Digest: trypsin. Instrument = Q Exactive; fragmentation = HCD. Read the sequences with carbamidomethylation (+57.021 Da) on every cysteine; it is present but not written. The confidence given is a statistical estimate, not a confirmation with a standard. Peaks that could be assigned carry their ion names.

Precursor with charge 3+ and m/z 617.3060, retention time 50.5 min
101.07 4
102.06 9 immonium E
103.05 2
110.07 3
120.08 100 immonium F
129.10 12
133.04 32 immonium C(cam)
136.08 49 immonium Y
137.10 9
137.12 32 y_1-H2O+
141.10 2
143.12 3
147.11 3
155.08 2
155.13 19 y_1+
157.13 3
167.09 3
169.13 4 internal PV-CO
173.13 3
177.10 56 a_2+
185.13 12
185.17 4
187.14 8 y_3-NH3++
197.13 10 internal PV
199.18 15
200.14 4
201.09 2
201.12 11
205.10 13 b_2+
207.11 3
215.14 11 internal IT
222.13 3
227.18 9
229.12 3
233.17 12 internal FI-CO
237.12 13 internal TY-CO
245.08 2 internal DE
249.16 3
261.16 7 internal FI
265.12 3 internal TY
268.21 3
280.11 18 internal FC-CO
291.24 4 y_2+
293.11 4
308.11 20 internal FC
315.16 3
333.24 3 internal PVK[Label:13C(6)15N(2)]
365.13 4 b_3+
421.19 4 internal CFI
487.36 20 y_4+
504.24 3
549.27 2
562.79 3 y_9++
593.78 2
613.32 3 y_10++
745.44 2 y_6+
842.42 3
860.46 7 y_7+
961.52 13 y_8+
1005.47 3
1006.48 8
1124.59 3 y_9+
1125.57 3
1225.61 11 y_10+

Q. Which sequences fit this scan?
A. GFCFITYTDEEPVK[Label:13C(6)15N(2)]K[Label:13C(6)15N(2)] - 99%